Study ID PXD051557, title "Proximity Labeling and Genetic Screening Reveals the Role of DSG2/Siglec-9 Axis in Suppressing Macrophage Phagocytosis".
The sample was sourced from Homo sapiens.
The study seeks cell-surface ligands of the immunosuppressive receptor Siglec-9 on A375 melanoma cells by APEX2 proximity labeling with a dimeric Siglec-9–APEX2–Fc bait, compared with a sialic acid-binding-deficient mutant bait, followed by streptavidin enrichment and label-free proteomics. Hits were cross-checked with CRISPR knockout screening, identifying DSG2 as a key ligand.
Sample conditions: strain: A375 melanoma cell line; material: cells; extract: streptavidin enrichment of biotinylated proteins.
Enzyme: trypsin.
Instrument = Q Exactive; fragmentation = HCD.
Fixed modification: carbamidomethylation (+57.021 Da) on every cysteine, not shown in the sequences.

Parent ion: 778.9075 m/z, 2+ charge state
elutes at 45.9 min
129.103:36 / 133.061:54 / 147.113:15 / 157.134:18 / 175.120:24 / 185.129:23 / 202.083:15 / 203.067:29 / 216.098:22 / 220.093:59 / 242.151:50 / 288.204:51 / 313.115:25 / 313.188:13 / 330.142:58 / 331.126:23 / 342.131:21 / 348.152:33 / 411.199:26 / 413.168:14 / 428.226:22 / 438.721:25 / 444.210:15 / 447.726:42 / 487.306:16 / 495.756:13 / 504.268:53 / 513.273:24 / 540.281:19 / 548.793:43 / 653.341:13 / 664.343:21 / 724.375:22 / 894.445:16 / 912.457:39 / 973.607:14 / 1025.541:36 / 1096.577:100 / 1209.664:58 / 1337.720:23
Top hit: KGAGNPQASTLALQSN
Reliability: very strong
Modified residues: none
Formula: C64H109N21O24
Monoisotopic mass: 1555.7954 Da
Explained intensity: 77%
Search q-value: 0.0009
From protein: Treacle protein (TCOF1, Q13428)
Protein positions: 1279-1294
Observed mass: 1555.800 Da
Termini: one end was not made by the enzyme
Order not fixed by the main ion series: K1-N5, P6-Q7, S9-T10
Peaks accounted for:
y1+ +N: 133.061
y2+ +S: 220.093
y3+ +Q: 348.152
b5+: 428.226
b7+ +PQ: 653.341
b8+ +A: 724.375
b10+ +ST: 912.457
b11+ +L: 1025.541
b11++: 513.273
b12+ +A: 1096.577
b12++: 548.793
b13+ +L: 1209.664
b14+ +Q: 1337.720
y2-H2O+: 202.083
y2-NH3+: 203.067
y3-H2O+: 330.142
y3-NH3+: 331.126
y4-NH3+: 444.210
b5-NH3+: 411.199
b10-H2O+: 894.445
b10-H2O++: 447.726
b11-H2O++: 504.268
b12-NH3++: 540.281
int. LA-CO: 157.134
int. LA: 185.129
int. QS: 216.098
int. LQ: 242.151
int. ALQ: 313.188